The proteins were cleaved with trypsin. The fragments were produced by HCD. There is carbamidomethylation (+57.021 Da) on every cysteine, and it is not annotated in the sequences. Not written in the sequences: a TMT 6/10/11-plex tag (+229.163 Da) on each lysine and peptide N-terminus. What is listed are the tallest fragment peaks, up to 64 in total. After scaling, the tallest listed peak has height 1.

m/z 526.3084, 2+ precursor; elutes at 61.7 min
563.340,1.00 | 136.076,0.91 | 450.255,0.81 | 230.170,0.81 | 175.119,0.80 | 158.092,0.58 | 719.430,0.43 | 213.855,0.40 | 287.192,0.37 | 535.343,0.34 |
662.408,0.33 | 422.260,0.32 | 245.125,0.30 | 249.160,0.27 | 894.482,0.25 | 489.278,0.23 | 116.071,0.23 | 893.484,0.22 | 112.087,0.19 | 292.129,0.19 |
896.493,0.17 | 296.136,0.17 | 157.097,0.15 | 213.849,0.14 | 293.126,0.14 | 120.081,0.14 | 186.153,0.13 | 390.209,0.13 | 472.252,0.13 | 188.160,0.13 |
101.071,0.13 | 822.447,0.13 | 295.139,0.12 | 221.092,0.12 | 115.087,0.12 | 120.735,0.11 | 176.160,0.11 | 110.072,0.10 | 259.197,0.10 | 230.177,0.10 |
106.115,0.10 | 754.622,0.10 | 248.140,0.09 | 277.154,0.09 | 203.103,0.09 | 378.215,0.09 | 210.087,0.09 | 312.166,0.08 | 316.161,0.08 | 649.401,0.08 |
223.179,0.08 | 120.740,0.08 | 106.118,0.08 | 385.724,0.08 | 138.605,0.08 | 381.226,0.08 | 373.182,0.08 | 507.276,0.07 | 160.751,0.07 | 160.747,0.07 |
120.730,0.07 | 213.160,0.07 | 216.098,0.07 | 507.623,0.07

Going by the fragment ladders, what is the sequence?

Neutral mass 1050.602 Da (precursor m/z 526.3084, 2+).

In the y series, reading runs from the C-terminus and begins at water plus a proton (19.018):
y1 175.119: +156.101 = R
y ion 390.209: +215.090 = a mass that would fit N + T, or Q + S
y ion 489.278: +99.069 = V
Going from the last y ion to the whole peptide (MH+): 562.33 = a stretch of undetermined residues

Starting from a proton (1.007), the b series reads from the N-terminus:
b1 287.192: +286.185 = G with the terminal +229.16
b2 450.255: +163.063 = Y
b3 563.340: +113.085 = L/I
b4 662.408: +99.068 = V
b5 719.430: +57.022 = G
MH+ less water exceeds the last b ion by 314.17, corresponding to a stretch of undetermined residues

Across the two ladders, b 719.430 to the complement of y 175.119: 158.07 = a mass that would fit A + S, or G + T

That gives GYLVG<158.07>R; these steps do not settle the rest. Mass does not tell L from I, so L stands for either.

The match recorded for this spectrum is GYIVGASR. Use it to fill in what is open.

AS accounts for the 158.07 gap (calc. 158.069).
Total: 1050.602 Da calculated, 1050.602 Da from the precursor.

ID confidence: confident, 99%
Explained peaks: 563.340 b3, 136.076 immonium Y, 450.255 b2, 230.170 cleaved tag, 175.119 y1, 158.092 y1-NH3, 719.430 b5, 287.192 b1, 535.343 a3, 662.408 b4, 422.260 a2, 245.125 y2-NH3, 249.160 internal-YI-CO, 489.278 y5, 112.087 immonium R-NH3, 157.097 internal-VG, 390.209 y4, 472.252 y5-NH3, 259.197 a1, 277.154 internal-YI, 316.161 y3-NH3, 373.182 y4-NH3, 213.160 internal-IV, 216.098 internal-GAS